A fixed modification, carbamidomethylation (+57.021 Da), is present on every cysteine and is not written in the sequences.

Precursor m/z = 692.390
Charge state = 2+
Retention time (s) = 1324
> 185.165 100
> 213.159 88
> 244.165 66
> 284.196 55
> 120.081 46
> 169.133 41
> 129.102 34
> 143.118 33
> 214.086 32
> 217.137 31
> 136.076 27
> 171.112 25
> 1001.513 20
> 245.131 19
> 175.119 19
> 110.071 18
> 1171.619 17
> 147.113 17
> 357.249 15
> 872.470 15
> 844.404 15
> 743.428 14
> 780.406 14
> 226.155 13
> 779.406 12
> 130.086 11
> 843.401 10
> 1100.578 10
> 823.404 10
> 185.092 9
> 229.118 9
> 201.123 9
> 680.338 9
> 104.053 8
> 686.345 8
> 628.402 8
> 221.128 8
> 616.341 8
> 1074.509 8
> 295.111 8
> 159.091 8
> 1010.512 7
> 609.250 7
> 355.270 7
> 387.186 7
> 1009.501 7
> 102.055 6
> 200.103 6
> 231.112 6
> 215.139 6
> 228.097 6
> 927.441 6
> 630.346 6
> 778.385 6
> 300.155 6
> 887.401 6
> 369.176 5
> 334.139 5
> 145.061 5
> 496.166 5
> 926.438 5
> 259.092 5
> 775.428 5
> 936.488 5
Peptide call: LVAVEEN[Deamidated]GTIIPK, 99%
Matched intensity: 55% | Bond coverage: 9 of 12 | From protein: Nicotinate phosphoribosyltransferase (Cthe_1177, A3DEN0) | Residues: 339-351 | Order taken from the database: L1-V2, G8-I10
Identified fragments:
mz,ion
185.165,a2
213.159,b2
244.165,y2
284.196,b3
129.102,y1-H2O
143.118,int. VA-CO
171.112,int. VA
1001.513,y9
1171.619,y11
147.113,y1
357.249,y3
872.470,y8
743.428,y7
226.155,y2-H2O
130.086,y1-NH3
1100.578,y10
229.118,int. VE
201.123,int. VE-CO
628.402,y6
387.186,int. N[Deamidated]GTI
102.055,E immonium
215.139,int. TI
300.155,int. AVE
259.092,int. EE

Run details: Sample conditions: organism: SEM1b microbial consortium (Ruminiclostridium thermocellum, Coprothermobacter proteolyticus, Methanothermobacter thermautotrophicus and others); material: cells from culture; medium: spruce cellulose medium; time: 18 h. enzyme=trypsin. Instrument: Q Exactive; fragmentation: HCD.